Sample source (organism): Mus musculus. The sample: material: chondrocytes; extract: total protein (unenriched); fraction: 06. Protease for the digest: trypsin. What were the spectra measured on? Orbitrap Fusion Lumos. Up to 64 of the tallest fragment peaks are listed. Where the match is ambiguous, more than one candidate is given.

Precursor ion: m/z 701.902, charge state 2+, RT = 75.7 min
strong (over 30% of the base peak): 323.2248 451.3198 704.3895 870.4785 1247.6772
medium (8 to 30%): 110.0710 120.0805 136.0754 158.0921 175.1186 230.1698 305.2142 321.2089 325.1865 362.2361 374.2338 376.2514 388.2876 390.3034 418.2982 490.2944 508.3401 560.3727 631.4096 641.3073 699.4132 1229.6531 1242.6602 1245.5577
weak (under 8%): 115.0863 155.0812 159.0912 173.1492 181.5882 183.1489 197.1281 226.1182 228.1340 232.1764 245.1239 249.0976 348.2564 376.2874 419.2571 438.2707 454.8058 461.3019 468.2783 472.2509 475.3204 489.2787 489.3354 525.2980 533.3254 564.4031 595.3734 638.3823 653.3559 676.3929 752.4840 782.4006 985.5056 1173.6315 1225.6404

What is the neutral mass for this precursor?
1401.789 Da [(m/z − 1.00728) × 2].

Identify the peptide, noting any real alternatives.
(tmtpro)-LDGNPINLSR
Conf.: 99%

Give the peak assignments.
158.0921: y1-NH3, 175.1186: y1, 245.1239: y2-NH3, 305.2142: cleaved tag, 325.1865: int(NPI), 390.3034: a1, 418.2982: b1, 438.2707: int(PINL), 472.2509: y4-NH3, 489.2787: y4, 533.3254: b2, 676.3929: a4, 699.4132: y6, 704.3895: b4, 870.4785: y8, 985.5056: y9

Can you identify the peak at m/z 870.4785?
Assignment for m/z 870.4785: y8, i.e. the last 8 residues (GNPINLSR), charge 1+.

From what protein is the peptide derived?
Epiphycan (Epyc, P70186), residues 296 to 305.

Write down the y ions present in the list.
y1, y4, y6, y8 and y9.

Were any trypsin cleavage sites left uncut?
Count: 0.